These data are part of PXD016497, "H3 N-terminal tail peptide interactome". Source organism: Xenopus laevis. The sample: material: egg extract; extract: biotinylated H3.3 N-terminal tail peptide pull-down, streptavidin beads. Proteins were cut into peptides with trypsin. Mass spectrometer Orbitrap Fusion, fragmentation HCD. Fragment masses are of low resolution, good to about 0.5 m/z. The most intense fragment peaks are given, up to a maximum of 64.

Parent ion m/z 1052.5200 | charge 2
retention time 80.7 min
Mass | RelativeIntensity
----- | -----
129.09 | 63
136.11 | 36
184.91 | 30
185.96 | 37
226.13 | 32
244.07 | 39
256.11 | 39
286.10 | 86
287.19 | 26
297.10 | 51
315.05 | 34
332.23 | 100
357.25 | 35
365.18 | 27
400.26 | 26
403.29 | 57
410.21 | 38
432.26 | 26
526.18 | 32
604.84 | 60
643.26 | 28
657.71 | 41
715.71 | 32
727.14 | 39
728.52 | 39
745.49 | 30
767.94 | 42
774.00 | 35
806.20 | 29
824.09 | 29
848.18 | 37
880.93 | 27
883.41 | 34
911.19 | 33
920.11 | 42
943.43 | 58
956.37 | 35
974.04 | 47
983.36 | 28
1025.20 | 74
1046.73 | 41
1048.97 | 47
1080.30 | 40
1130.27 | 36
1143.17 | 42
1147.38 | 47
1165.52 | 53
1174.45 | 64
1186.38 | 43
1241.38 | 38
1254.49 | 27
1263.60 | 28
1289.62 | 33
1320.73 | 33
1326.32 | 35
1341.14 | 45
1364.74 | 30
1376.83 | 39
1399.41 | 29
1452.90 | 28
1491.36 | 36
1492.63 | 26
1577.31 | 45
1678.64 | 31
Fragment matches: y1-H2O 129.09; b3 286.10; y3 332.23; b4 357.25; a5 400.26; b5-H2O 410.21; y9-NH3 983.36; y11 1174.45
Peptide call: TALAAWDSNSSDINNLVQGK
Estimated probability: 90%
Modifications: none; Chemical formula: C89H142N26O33; Precursor error: +1.0 ppm; Intensity explained: 17%; Bonds covered: 4 of 19; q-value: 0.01; Neutral mass: 2103.025 Da; Stretches of unproven order: T1-L3, A5-N9, S10-V17, Q18-K20